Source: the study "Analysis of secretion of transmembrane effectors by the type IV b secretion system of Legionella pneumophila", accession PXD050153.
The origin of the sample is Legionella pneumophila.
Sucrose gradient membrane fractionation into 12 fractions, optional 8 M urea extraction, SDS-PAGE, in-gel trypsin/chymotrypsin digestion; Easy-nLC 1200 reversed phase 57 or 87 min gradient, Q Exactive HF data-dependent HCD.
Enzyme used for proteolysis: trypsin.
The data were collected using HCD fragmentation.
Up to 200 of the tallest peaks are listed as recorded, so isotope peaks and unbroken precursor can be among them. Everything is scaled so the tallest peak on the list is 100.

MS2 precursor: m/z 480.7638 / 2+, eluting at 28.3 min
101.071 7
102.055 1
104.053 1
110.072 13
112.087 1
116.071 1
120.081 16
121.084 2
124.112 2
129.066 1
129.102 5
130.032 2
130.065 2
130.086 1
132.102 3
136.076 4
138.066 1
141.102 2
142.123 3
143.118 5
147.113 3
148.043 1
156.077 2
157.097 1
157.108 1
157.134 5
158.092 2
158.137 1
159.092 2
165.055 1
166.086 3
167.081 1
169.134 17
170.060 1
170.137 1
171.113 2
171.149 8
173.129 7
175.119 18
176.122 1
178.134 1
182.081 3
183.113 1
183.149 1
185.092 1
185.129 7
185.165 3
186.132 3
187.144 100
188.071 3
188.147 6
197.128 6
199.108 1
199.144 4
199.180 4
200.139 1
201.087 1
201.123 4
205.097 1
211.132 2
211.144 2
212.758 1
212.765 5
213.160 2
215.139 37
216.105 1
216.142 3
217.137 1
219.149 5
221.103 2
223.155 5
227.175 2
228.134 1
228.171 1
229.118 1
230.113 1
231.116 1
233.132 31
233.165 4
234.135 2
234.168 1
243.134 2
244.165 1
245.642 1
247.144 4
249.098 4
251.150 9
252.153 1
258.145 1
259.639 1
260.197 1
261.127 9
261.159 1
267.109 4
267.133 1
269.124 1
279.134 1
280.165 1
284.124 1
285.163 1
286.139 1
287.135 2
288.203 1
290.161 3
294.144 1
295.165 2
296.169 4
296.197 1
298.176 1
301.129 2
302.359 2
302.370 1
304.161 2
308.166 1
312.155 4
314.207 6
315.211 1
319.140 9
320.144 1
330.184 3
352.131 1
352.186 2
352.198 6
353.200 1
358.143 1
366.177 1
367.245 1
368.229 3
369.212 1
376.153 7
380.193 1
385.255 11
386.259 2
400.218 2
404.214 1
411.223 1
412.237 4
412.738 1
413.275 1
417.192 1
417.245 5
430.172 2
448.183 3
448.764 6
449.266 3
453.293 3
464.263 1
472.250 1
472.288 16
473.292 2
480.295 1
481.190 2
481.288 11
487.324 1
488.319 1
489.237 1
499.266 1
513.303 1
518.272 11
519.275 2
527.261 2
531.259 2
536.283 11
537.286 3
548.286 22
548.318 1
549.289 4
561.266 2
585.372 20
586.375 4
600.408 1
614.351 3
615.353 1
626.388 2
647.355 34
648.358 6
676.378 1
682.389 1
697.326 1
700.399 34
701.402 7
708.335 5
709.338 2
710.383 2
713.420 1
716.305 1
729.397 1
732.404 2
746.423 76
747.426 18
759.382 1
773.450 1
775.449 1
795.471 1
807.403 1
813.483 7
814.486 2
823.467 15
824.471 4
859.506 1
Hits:
1. M[Oxidation]LDLSPLR	0.99
Error: +2.1 ppm
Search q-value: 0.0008
Peaks accounted for:
700.40 y6
233.13 a2
585.37 y5
175.12 y1
472.29 y4
385.26 y3
261.13 b2
701.40 y6 iso1
813.48 y7
376.15 b3
197.13 b2-CH4SO
448.76 precursor-CH4SO²⁺
586.38 y5 iso1
312.16 b3-CH4SO
368.23 y3-NH3
449.27 precursor-CH4SO²⁺ iso1
473.29 y4 iso1
814.49 y7 iso1
386.26 y3 iso1
158.09 y1-NH3
234.14 a2 iso1
472.25 precursor-NH3²⁺
157.11 y1-H2O
288.20 y2
228.13 y4-NH3²⁺
682.39 y6-H2O
298.18 int LSP
104.05 imm. M
176.12 y1 iso1
112.09 imm. R-NH3
280.17 int LSP-H2O
358.14 b3-H2O
795.47 y7-H2O
489.24 b4
367.25 y3-H2O
Probably mixed in: TIVVMIER/2 at m/z 480.78, with b2 215.14, y2 304.16, b3 314.21, b4 413.28, y3 417.25, y4 548.29, y5 647.36, y6 746.42, y7 859.51